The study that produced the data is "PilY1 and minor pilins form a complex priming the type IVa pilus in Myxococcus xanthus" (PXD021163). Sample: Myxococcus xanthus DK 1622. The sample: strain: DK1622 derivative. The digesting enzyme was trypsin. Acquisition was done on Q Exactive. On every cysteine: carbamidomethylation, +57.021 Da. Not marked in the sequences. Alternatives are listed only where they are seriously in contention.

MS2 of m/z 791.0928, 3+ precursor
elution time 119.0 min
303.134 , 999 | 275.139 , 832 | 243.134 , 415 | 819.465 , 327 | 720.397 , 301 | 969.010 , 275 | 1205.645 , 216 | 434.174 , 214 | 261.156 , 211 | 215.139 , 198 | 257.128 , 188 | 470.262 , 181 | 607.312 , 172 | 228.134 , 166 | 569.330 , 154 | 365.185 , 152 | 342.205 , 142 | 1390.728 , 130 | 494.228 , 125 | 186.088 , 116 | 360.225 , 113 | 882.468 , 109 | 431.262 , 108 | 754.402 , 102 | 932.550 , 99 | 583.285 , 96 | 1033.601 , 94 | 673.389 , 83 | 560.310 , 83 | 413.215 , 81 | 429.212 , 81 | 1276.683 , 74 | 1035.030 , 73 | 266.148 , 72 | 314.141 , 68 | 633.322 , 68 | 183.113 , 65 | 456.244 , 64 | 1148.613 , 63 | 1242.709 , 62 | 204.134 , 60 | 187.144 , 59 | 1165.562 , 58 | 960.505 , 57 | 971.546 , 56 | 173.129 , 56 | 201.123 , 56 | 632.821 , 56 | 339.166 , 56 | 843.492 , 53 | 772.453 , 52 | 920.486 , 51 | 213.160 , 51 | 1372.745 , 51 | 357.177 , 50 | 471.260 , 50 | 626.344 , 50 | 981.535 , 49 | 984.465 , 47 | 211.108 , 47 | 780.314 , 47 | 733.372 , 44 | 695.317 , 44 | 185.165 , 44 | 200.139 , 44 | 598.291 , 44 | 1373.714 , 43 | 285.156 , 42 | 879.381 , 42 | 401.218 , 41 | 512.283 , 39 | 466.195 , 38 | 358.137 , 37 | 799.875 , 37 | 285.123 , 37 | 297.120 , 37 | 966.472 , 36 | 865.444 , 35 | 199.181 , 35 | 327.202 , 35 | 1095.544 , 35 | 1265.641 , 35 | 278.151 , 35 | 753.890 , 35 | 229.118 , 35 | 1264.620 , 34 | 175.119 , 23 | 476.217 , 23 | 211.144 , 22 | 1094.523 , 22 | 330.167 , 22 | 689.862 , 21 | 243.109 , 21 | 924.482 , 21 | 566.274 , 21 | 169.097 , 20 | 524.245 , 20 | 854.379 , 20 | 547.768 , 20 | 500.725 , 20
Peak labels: y2 278.151, y3 365.185, y4 494.228, y5 607.312, y6 720.397, y7 819.465, y8 932.550, y9 1033.601, y11 1205.645, y12 1276.683, y13 1390.728, b2 243.134, b3 342.205, b4 470.262, b5 569.330, b8 882.468, b9 981.535, y4-H2O 476.217, b8-NH3 865.444, a2 215.139, internal-NAG 243.109, internal-QVG 285.156, internal-VQV 327.202, internal-DTL 330.167, internal-EVQ-H2O 339.166, internal-EVQ 357.177, internal-NAGD 358.137, internal-QVGQ 413.215, internal-EVQV 456.244
Candidates, best first:
* IEVQVGQQVNAGDTLVILESMK - firm, 99%
Mods: none; Formula: C102H175N27O35S; Precursor mass error: +4.3 ppm; Share of listed intensity explained: 36%; Bond coverage: 16 of 21; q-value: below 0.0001; Protein match: Biotin/lipoic acid binding domain protein (MXAN_5594, Q1D0U0); Residues: 15-36; Organism: Myxococcus xanthus; Observed mass: 2370.257 Da; Stretches of unproven order: I1-E2, G6-Q8, G12-D13, M21-K22